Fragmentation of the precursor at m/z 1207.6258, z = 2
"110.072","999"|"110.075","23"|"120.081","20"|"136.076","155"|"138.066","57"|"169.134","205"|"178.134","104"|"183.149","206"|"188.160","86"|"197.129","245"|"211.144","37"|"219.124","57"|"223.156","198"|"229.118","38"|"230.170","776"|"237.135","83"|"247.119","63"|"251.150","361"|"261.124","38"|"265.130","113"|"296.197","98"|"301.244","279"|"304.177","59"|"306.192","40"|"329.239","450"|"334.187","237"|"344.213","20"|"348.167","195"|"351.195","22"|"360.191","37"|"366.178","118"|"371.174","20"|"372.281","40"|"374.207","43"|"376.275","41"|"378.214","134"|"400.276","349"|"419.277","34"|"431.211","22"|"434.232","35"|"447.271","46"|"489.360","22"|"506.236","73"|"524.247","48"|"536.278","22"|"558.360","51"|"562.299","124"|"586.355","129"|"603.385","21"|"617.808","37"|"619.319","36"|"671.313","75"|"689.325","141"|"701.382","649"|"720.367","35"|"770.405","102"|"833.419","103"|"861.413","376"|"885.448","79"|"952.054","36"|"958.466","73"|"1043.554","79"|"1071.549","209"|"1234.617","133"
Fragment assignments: 110.07 (imm(H)); 230.17 (intact tag); 701.38 (b4); 329.24 (b1); 861.41 (b5); 251.15 (int. HL); 400.28 (b2); 301.24 (a1); 197.13 (int. PV); 334.19 (int. PVH); 1071.55 (b7); 183.15 (int. PI-CO); 169.13 (int. PV-CO); 223.16 (int. HL-CO); 136.08 (imm(Y)); 689.33 (y6); 1234.62 (b8); 586.36 (b3); 562.30 (int. PVHLD); 366.18 (int. HLD); 833.42 (a5); 296.20 (int. PVV); 237.14 (int. VH); 1043.55 (a7); 885.45 (y8); 671.31 (y6-H2O); 958.47 (b6); 558.36 (a3); 447.27 (int. PVHL); 374.21 (int. PIY); 372.28 (a2); 229.12 (int. LD); 261.12 (int. YP); 360.19 (int. YPV); 211.14 (int. PI); 619.32 (int. PVHLDG); 371.17 (int. C(+57.02)PI); 120.08 (imm(F))
Sequence: (+229.16)-VAWDC(+57.02)PIYPVVPVHLDGTF [99%]
Precursor error: +1.1 ppm; Bond coverage: 10 of 18; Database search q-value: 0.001; Observed mass: 2413.237 Da; Order not fixed by the main ion series: P9-V11, P12-V13, H14-F19

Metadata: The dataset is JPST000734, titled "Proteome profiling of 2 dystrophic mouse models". The sample is from Mus musculus. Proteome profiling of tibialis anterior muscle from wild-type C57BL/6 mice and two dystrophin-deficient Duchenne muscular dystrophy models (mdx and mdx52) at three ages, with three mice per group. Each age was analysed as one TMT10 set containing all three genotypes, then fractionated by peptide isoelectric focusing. Protein cleavage by trypsin. Mass spectrometer: Q Exactive. Fragmentation method: HCD.